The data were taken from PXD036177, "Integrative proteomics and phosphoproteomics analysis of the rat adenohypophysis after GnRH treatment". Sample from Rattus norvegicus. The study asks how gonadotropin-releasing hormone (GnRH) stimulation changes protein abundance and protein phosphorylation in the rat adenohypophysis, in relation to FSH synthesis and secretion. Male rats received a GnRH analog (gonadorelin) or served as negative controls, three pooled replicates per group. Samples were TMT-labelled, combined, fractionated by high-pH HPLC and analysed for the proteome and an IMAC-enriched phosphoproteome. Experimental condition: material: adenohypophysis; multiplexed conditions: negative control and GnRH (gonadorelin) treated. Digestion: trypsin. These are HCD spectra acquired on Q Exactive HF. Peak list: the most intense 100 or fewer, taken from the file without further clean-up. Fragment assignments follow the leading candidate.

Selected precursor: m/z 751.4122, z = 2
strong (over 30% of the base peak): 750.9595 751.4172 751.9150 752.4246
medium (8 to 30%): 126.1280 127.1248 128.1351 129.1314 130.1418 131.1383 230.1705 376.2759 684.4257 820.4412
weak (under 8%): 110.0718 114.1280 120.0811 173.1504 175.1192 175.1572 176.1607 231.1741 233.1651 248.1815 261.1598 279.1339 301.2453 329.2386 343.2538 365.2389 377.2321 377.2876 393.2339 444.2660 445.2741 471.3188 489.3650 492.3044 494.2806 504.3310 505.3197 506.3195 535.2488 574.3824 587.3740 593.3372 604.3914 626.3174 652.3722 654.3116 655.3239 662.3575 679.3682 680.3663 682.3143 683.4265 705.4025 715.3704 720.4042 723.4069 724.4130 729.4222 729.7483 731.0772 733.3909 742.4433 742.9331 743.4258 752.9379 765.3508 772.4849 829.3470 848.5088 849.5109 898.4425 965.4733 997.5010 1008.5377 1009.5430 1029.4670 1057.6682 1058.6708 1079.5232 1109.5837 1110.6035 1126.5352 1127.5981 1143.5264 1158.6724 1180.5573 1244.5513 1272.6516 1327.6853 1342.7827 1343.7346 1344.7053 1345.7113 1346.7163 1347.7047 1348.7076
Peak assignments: 230.1705 -> cleaved tag | 131.1383 -> tag reporter | 127.1248 -> tag reporter | 130.1418 -> tag reporter | 126.1280 -> tag reporter | 128.1351 -> tag reporter | 129.1314 -> tag reporter | 376.2759 -> y1 | 848.5088 -> y5 | 393.2339 -> b1 | 654.3116 -> b3 | 505.3197 -> y2 | 120.0811 -> F immonium | 1109.5837 -> y7 | 494.2806 -> b2 | 1008.5377 -> y6 | 365.2389 -> a1 | 849.5109 -> y5 isotope | 997.5010 -> b6 | 626.3174 -> a3 | 604.3914 -> y3 | 1126.5352 -> b7 | 231.1741 -> cleaved tag isotope | 1009.5430 -> y6 isotope | 506.3195 -> y2 isotope
Proposed sequence: [+229.1629]-YTC[+57.0215]PFVEK[+229.1629] - 99%
Chemical formula: C64[13C]8H110N12[15N]2O18S; Precursor mass error: +3.1 ppm; Share of listed intensity explained: 30%; Cleavages seen: 6 of 7; Species: Rattus norvegicus; Stretches of unproven order: P4-F5